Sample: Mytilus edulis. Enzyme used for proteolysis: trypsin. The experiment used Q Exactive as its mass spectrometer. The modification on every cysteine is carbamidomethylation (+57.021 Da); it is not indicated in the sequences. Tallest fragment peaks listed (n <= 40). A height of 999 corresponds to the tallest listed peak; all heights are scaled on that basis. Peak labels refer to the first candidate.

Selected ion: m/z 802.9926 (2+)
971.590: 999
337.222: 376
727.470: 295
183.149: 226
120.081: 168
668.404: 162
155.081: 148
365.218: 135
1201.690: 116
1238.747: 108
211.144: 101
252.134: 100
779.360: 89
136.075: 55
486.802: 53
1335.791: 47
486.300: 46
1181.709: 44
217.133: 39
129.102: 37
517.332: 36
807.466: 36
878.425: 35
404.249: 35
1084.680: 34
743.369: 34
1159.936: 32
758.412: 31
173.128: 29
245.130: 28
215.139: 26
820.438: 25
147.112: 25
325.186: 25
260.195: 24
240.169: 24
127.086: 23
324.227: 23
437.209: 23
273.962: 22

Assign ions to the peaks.
120.08 imm(F)
127.09 int(PG-CO)
129.10 y1-H2O
147.11 y1
155.08 int(PG)
183.15 int(PI-CO)
211.14 int(PI)
217.13 int(PF-CO)
245.13 int(PF)
252.13 int(PGP)
260.20 y2
324.23 int(PIL)
365.22 int(PGPI)
404.25 y4
486.30 y9++
486.80 y9++ iso1
517.33 y5
668.40 y13++
727.47 y7
971.59 y9
1084.68 y10
1238.75 y12
1335.79 y13

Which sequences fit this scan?
1) LGVPGPIPFPILGSIK (99%)